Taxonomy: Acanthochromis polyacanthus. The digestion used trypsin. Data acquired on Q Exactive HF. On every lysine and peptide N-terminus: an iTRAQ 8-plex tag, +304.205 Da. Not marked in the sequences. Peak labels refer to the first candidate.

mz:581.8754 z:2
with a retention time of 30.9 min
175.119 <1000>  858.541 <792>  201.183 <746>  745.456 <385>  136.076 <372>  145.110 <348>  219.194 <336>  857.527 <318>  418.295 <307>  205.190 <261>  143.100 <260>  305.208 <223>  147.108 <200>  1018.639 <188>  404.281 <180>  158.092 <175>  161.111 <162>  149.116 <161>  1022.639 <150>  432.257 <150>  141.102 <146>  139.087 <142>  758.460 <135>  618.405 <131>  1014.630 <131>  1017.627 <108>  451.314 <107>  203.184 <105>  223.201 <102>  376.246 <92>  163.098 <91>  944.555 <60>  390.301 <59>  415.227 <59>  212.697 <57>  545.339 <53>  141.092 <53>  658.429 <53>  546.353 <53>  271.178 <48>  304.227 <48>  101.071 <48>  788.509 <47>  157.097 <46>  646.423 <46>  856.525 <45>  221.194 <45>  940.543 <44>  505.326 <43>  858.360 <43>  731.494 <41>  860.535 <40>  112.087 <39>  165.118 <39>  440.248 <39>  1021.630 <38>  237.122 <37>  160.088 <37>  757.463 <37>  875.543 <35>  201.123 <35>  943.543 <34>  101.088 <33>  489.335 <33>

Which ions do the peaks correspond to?
112.087 → immonium R-NH3
158.092 → y1-NH3
175.119 → y1
271.178 → y2-NH3
390.301 → a1
415.227 → y4-NH3
418.295 → b1
432.257 → y4
505.326 → b2
545.339 → y5
618.405 → b3
658.429 → y6
731.494 → b4
745.456 → y7
788.509 → b5
857.527 → b6-H2O
875.543 → b6

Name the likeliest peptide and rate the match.
LSLIGSIR
Conf.: confident

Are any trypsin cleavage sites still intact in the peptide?
Zero.

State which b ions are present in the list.
b1, b2, b3, b4, b5 and b6.